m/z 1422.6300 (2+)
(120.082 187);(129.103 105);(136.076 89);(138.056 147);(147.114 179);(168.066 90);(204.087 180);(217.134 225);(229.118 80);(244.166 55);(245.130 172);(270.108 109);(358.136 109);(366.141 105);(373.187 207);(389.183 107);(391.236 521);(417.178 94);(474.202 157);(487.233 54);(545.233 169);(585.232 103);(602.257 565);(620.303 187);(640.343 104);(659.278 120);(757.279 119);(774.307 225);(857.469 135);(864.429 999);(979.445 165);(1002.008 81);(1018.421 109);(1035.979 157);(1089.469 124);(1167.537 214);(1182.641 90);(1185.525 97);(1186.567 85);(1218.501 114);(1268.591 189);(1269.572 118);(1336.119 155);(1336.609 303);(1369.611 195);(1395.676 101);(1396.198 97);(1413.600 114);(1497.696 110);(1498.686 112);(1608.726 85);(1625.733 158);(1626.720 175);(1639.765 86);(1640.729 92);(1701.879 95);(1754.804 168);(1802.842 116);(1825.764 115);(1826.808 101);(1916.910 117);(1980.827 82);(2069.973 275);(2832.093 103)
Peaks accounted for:
- y1 +K, 147.114
- y3 +PF, 391.236
- y6 +GGD, 620.303
- y8 +PF, 864.429
- y9 +D, 979.445
- y11 +ST, 1167.537
- y12 +T, 1268.591
- y13 +T, 1369.611
- y14 +Q, 1497.696
- y15 +Q, 1625.733
- y16 +E, 1754.804
- y19 +PFA, 2069.973
- y24(2+), 1336.119
- b3 +GDP, 270.108
- b4 +F, 417.178
- b5 +Q, 545.233
- b6 +N, 659.278
- b7 +D, 774.307
- b9 +PF, 1018.421
- b10 +A, 1089.469
- b11 +E, 1218.501
- y1-H2O, 129.103
- y15-NH3, 1608.726
- b7-NH3, 757.279
- a4, 389.183
- prec-NH3(2+), 1413.600
- internal PF-CO, 217.134
- internal PF, 245.130
- internal QND, 358.136
- internal PFQ, 373.187
- internal NDPF, 474.202
- internal PFQN, 487.233
- internal PFQND, 602.257
- immonium F, 120.082
Candidate: GDPFQNDPFAEQQTTSTDPFGGDPFK isolated at M+1 (85%)
Calculated monoisotopic mass: 2842.2358 Da | Source protein: Epidermal growth factor receptor substrate 15-like 1 (EPS15L1, Q9UBC2) | Protein's organism: Homo sapiens | Stretches of unproven order: G1-D2, P8-F9, S16-T17, P19-F20, G21-D23, P24-F25

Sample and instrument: The sample originates from Homo sapiens. Ions fragmented via HCD.